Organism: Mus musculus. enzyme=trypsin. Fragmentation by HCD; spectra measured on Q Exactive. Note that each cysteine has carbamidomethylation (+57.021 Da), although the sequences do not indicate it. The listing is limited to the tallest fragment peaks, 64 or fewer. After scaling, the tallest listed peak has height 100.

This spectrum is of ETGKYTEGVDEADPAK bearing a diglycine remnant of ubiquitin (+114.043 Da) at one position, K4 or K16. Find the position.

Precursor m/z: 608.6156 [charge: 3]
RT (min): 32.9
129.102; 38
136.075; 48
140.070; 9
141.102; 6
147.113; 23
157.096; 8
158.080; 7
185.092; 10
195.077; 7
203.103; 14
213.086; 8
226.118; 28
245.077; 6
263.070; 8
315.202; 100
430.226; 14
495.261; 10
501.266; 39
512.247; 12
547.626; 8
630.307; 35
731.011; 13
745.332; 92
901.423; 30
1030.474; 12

Modification site K4, peptide ETGK(gg)YTEGVDEADPAK. Ion evidence (y3 at 315.202, y5 at 501.266 and y7 at 745.332) fits K4, not K16.

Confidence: very strong
Fragment annotation:
y1	147.11
y3	315.20
y4	430.23
y5	501.27
y6	630.31
y7	745.33
y9	901.42
y10	1030.47
y1-H2O	129.10
b2-H2O	213.09
b4-H2O	512.25
a2	203.10
int(GV)	157.10
int(DE)	245.08
imm. Y	136.08